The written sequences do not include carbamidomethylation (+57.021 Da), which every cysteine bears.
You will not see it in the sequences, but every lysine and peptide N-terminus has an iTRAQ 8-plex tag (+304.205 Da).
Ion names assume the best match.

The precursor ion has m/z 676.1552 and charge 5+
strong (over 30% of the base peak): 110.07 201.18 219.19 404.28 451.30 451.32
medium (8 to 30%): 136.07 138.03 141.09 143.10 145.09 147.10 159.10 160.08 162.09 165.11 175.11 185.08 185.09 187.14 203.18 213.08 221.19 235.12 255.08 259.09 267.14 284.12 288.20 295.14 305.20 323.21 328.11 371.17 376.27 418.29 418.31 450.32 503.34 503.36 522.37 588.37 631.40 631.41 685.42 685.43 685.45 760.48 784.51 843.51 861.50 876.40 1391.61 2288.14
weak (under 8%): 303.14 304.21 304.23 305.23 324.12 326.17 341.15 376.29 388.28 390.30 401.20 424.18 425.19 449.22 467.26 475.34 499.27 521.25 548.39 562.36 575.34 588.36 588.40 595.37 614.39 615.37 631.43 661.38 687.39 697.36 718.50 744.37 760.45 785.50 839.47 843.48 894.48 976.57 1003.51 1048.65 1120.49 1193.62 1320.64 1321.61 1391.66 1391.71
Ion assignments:
451.32,y1 +K
588.37,y2 +H
685.43,y3 +P
2288.14,y17
404.28,b1 +V
503.36,b2 +V
631.41,b3 +Q
760.45,b4 +E
861.50,b5 +T
614.39,b3-NH3
843.48,b5-H2O
376.29,a1
328.11,internal DPD
449.22,internal EYR
Top candidate: VVQETIDPDASIEYRPNTEDDPHK
Match probability: 0.90
Molecular formula: C132[13C]14H230N38[15N]2O51
Calculated monoisotopic mass: 3375.7044 Da
Precursor mass error: +10.4 ppm
Share of listed intensity explained: 22%

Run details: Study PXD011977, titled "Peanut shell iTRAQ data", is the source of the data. Derived from Arachis hypogaea. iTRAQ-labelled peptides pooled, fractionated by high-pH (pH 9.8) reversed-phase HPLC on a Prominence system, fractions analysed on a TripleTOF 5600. The sample: run type: fraction series; material: shell; extract: high-pH reversed-phase peptide fraction; itraq channels: mixed treatment conditions. Proteolysis was carried out with trypsin. Recorded on TripleTOF 5600.